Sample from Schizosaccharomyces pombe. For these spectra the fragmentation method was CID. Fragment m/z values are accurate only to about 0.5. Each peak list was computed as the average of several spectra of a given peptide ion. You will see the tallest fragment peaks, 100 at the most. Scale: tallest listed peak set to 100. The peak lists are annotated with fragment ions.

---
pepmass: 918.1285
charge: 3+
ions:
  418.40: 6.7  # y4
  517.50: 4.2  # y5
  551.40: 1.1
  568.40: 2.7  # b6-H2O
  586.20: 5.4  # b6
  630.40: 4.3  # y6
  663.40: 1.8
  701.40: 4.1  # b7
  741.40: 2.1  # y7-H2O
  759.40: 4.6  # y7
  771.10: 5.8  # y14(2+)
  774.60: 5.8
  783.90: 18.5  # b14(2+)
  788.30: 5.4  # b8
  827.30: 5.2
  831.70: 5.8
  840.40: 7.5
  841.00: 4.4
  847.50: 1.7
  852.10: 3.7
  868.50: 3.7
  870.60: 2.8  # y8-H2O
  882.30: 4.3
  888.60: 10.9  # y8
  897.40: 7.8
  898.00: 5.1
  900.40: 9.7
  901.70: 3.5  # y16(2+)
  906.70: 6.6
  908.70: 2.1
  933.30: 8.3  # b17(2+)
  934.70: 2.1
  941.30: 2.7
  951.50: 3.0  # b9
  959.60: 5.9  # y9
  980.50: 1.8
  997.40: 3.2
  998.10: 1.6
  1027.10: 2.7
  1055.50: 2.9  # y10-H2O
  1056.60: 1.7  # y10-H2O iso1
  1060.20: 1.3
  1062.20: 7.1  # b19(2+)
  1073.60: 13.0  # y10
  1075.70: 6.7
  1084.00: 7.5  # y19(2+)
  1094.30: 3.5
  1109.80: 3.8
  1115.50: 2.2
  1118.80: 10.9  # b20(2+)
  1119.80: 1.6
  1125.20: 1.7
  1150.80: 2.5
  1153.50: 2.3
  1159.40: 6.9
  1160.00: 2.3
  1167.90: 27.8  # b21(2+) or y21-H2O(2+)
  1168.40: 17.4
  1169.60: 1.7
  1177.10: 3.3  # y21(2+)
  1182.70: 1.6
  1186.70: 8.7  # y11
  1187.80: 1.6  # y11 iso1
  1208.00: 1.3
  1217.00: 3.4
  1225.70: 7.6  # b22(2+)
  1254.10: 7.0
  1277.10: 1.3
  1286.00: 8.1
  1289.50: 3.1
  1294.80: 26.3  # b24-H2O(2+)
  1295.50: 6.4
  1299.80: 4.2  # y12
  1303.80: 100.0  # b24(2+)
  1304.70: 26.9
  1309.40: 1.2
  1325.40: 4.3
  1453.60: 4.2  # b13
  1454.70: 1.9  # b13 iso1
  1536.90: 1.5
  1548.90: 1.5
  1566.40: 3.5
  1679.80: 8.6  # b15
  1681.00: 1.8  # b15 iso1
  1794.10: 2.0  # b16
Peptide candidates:
1. GTLQSVDSYM[+15.9949]NLQLLNAEELVDGVK (prob. 99%)
Modifications: oxidation on M10 | Chemical formula: C118H194N30O43S | Explained intensity: 61% | Bond coverage: 17 of 24 | Source protein: Small nuclear ribonucleoprotein F (smf1, O59734) | Location: 32-56 | Species: Schizosaccharomyces pombe